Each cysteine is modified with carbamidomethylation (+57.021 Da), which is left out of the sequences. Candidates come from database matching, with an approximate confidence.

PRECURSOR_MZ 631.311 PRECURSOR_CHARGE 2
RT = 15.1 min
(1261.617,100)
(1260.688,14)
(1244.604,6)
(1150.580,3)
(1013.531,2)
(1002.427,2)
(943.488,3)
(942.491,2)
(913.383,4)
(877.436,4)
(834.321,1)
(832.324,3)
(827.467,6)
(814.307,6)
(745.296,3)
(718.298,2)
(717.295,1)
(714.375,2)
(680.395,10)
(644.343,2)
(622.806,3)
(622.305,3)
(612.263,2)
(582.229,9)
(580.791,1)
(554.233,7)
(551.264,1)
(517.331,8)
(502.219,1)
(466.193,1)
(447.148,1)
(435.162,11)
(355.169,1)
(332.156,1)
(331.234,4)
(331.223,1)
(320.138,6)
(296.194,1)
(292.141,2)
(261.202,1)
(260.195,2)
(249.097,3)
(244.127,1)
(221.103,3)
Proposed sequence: (pyro)-EHADFYSVALK, probability 0.85
Modifications: cyclisation to pyroglutamate on the N-terminus; Elemental formula: C59H84N14O17; Calculated monoisotopic mass: 1260.6139 Da; Intensity explained: 81%; Cleavages seen: 9 of 10; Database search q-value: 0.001; Source protein: Rubrerythrin (Amuc_0865, B2UQG3); Position in protein: 125-135; Species: Akkermansia muciniphila; Order taken from the database: L10-K11
Labelled peaks:
- a2+, 221.103
- b2+, 249.097
- y2+, 260.195
- a3+, 292.141
- b3+, 320.138
- y3+, 331.234
- b4+, 435.162
- b8++, 466.193
- y5+, 517.331
- a5+, 554.233
- b5+, 582.229
- precursor-H2O++, 622.305
- precursor-NH3++, 622.806
- y6+, 680.395
- a6+, 717.295
- b6+, 745.296
- b7-H2O+, 814.307
- y7+, 827.467
- b7+, 832.324
- b8-H2O+, 913.383
- y8+, 942.491
- b9+, 1002.427
- y9+, 1013.531
- y10+, 1150.580
- precursor+, 1261.617

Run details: The sample is from Akkermansia muciniphila ATCC BAA-835. Experimental condition: strain: ATCC BAA-835; treatment: monoculture; medium: BHI base medium; material: cell pellet; time: 24 h. Enzyme used for proteolysis: trypsin. Source instrument: timsTOF Pro.